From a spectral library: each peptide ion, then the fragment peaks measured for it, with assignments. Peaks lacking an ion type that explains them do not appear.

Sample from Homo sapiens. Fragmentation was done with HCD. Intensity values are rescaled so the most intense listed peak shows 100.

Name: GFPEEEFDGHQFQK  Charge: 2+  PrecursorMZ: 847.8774
- 120.081|21 [imm(F)]
- 129.103|5 [y_1-18]
- 130.088|3 [y_1-17]
- 147.113|7 [y_1]
- 177.103|15 [a_2]
- 199.108|14 [int. PE-28]
- 205.096|4 [b_2]
- 227.104|33 [int. PE]
- 259.091|3 [int. EE]
- 356.146|24 [int. PEE]
- 422.239|7 [y_3]
- 485.189|7 [int. PEEE]
- 550.300|7 [y_4]
- 697.299|5 [y_11^2]
- 736.828|7 [y_12-18^2]
- 737.326|7 [y_12-17^2]
- 744.379|27 [y_6]
- 745.833|100 [y_12^2]
- 747.287|7 [int. PEEEFD]
- 859.418|16 [y_7]
- 1006.476|20 [y_8]
- 1135.524|16 [y_9]
- 1264.560|17 [y_10]
- 1393.616|6 [y_11]
- 1490.672|8 [y_12]
Assignment confidence: 99%